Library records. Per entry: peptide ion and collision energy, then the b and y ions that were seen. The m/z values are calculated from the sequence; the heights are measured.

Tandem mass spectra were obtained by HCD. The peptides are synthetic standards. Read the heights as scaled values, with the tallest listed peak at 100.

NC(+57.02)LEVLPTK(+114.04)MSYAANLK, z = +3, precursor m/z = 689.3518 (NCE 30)
1337.688;21 "y11"
1139.588;8 "y9"
897.450;32 "y8"
896.487;11 "y15 2+"
839.945;7 "y14 2+"
766.409;37 "y7"
729.360;5 "b6"
725.890;29 "y12 2+"
679.377;17 "y6"
669.348;100 "y11 2+"
620.821;4 "y10 2+"
616.276;12 "b5"
570.297;11 "y9 2+"
517.208;25 "b4"
516.314;12 "y5"
445.277;11 "y4"
388.165;17 "b3"
374.240;6 "y3"
340.192;4 "y6 2+"
275.081;37 "b2"
260.197;6 "y2"
147.113;11 "y1"

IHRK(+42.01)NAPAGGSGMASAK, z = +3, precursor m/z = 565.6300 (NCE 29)
933.446;64 "y11"
836.393;44 "y10"
791.399;22 "y16 2+"
765.356;72 "y9"
762.437;52 "b6"
739.370;4 "b15 2+"
722.870;37 "y15 2+"
708.334;14 "y8"
695.854;10 "b14 2+"
691.400;13 "b5"
660.336;11 "b13 2+"
651.313;8 "y7"
594.815;13 "b12 2+"
566.305;74 "b11 2+"
564.281;4 "y6"
522.789;7 "b10 2+"
507.260;8 "y5"
502.745;4 "y12 2+"
494.278;10 "b9 2+"
467.227;70 "y11 2+"
465.767;35 "b8 2+"
430.248;31 "b7 2+"
381.722;100 "b6 2+"
376.219;3 "y4"
346.204;31 "b5 2+"
305.182;11 "y3"
251.150;10 "b2"
218.150;4 "y2"
204.129;8 "b3 2+"
147.113;14 "y1"

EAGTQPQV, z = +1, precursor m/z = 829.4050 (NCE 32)
487.215;6 "b5"
471.256;2 "y4"
359.156;4 "b4"
343.198;100 "y3"
258.108;5 "b3"
246.145;12 "y2"
201.087;2 "b2"

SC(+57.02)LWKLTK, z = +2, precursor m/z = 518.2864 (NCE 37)
948.534;4 "y7"
889.460;3 "b7"
788.503;41 "y6"
675.419;59 "y5"
547.233;10 "b4"
489.340;39 "y4"
474.770;14 "y7 2+"
394.755;3 "y6 2+"
361.245;45 "y3"
361.154;27 "b3"
338.213;1 "y5 2+"
248.160;38 "y2"
248.070;100 "b2"
147.113;38 "y1"

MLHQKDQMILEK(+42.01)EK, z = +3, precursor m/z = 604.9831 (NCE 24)
1012.470;11 "b8"
932.512;14 "y7"
841.451;20 "y13 2+"
833.918;5 "b13 2+"
801.472;39 "y6"
784.909;96 "y12 2+"
769.397;4 "b12 2+"
753.371;5 "b6"
716.379;36 "y11 2+"
688.388;100 "y5"
684.344;5 "b11 2+"
652.350;12 "y10 2+"
619.823;21 "b10 2+"
575.304;37 "y4"
563.281;57 "b9 2+"
510.249;5 "b4"
506.739;57 "b8 2+"
446.261;5 "y3"
441.219;18 "b7 2+"
382.191;16 "b3"
377.189;9 "b6 2+"
344.697;5 "y5 2+"
245.132;12 "b2"
147.113;5 "y1"

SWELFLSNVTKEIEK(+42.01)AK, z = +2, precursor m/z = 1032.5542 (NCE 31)
1548.863;38 "y13"
1401.795;79 "y12"
1288.711;85 "y11"
1201.679;38 "y10"
988.567;54 "y8"
831.477;48 "y14 2+"
774.935;15 "y13 2+"
759.425;21 "y6"
701.401;20 "y12 2+"
653.346;22 "b11 2+"
630.382;16 "y5"
517.298;18 "y4"
516.245;45 "b4"
403.161;100 "b3"
388.255;14 "y3"
274.119;79 "b2"
218.150;15 "y2"
147.113;13 "y1"

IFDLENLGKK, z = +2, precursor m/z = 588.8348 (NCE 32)
1063.578;38 "y9"
916.510;100 "y8"
801.483;26 "y7"
732.356;2 "b6"
688.399;21 "y6"
559.356;13 "y5"
532.293;35 "y9 2+"
489.271;2 "b4"
458.759;9 "y8 2+"
445.313;5 "y4"
401.245;4 "y7 2+"
376.187;25 "b3"
332.229;11 "y3"
275.208;4 "y2"
261.160;22 "b2"
147.113;9 "y1"

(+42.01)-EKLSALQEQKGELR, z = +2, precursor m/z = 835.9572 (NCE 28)
1383.711;11 "b12"
1371.759;29 "y12"
1258.675;100 "y11"
1197.647;9 "b10"
1171.643;44 "y10"
1100.606;56 "y9"
987.522;61 "y8"
941.494;4 "b8"
859.463;36 "y7"
812.451;6 "b7"
750.431;61 "y13 2+"
730.421;22 "y6"
686.383;32 "y12 2+"
684.393;8 "b6"
629.841;23 "y11 2+"
602.362;16 "y5"
571.309;10 "b5"
500.271;14 "b4"
474.267;29 "y4"
417.246;4 "y3"
413.239;38 "b3"
300.155;15 "b2"
288.203;34 "y2"
175.119;17 "y1"

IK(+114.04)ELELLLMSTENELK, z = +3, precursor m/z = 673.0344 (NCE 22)
1197.691;2 "b9"
1066.651;36 "b8"
1064.529;30 "y9"
953.567;91 "b7"
951.445;89 "y8"
935.995;3 "b15 2+"
879.453;6 "b14 2+"
840.483;54 "b6"
820.405;100 "y7"
733.373;30 "y6"
727.398;10 "b5"
642.865;7 "b10 2+"
632.325;17 "y5"
599.349;20 "b9 2+"
598.356;2 "b4"
589.310;5 "y10 2+"
533.829;69 "b8 2+"
532.768;19 "y9 2+"
503.282;7 "y4"
477.287;60 "b7 2+"
476.226;19 "y8 2+"
420.745;12 "b6 2+"
389.239;2 "y3"
356.229;2 "b2"
260.197;5 "y2"
147.113;7 "y1"

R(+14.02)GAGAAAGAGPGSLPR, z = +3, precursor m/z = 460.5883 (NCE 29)
811.442;13 "y9"
754.395;32 "b10"
697.374;18 "b9"
683.383;42 "y7"
626.337;100 "b8"
569.315;16 "b7"
529.309;42 "y5"
498.278;36 "b6"
472.288;11 "y4"
427.241;11 "b5"
385.256;6 "y3"
377.701;1 "b10 2+"
349.191;5 "b9 2+"
342.195;15 "y7 2+"
313.685;66 "y6 2+"
285.161;20 "b7 2+"
272.172;10 "y2"
249.643;4 "b6 2+"
175.119;3 "y1"

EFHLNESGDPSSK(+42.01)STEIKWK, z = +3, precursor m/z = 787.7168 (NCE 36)
1235.663;12 "y10"
1148.631;13 "y9"
1029.427;63 "b9"
914.400;12 "b8"
891.493;50 "y7"
804.461;17 "y6"
770.347;31 "b6"
666.862;38 "y11 2+"
641.304;19 "b5"
574.371;16 "y4"
461.287;40 "y3"
414.177;100 "b3"
333.192;53 "y2"
147.113;34 "y1"

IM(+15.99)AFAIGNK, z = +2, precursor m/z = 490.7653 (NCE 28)
867.439;31 "y8"
720.404;100 "y7"
663.353;2 "b6"
649.367;24 "y6"
550.269;8 "b5"
502.298;25 "y5"
479.232;4 "b4"
434.223;24 "y8 2+"
431.261;21 "y4"
332.164;21 "b3"
318.177;36 "y3"
261.156;8 "y2"
261.127;61 "b2"
147.113;8 "y1"

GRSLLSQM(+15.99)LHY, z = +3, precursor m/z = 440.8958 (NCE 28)
794.350;25 "y6"
742.421;5 "b7"
707.318;10 "y5"
614.362;12 "b6"
579.260;30 "y4"
527.330;57 "b5"
445.232;3 "b8 2+"
432.224;16 "y3"
414.246;100 "b4"
397.679;9 "y6 2+"
354.163;4 "y5 2+"
319.140;30 "y2"
307.685;8 "b6 2+"
301.162;10 "b3"
264.169;4 "b5 2+"
214.130;2 "b2"
182.081;9 "y1"